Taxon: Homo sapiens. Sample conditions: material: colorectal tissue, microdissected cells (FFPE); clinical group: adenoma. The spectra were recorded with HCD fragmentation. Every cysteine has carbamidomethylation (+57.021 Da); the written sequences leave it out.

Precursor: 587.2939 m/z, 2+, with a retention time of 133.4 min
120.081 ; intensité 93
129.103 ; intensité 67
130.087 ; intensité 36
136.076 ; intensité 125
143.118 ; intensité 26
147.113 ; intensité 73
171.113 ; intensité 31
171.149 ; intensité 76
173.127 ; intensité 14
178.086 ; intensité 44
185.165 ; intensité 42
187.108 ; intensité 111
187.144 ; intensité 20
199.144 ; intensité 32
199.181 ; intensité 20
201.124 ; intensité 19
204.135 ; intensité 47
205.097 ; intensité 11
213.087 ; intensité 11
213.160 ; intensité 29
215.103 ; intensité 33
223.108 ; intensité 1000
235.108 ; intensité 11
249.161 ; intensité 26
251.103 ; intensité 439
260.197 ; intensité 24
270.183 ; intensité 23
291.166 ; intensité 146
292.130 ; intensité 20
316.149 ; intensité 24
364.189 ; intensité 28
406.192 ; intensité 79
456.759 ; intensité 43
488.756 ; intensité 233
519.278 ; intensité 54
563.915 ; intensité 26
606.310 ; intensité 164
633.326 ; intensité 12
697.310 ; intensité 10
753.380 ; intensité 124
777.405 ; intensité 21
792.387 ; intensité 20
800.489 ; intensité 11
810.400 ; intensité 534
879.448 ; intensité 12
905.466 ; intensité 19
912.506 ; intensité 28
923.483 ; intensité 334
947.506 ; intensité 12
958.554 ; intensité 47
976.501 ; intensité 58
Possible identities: {"SYLGFSLDSGK": 0.50, "SYLGFSIDSGK": 0.50}
Ion assignments for the leading candidate:
120.081,immonium F
129.103,y1-H2O
130.087,y1-NH3
136.076,immonium Y
143.118,internal-LG-CO
147.113,y1
171.113,internal-LG
173.127,internal-SL-CO
187.108,y2-NH3
201.124,internal-SL
204.135,y2
205.097,internal-GF
223.108,a2
235.108,internal-FS
251.103,b2
291.166,y3
292.130,internal-GFS
316.149,internal-SLD
364.189,b3
406.192,y4
519.278,y5
606.310,y6
753.380,y7
792.387,y8-H2O
810.400,y8
905.466,y9-H2O
923.483,y9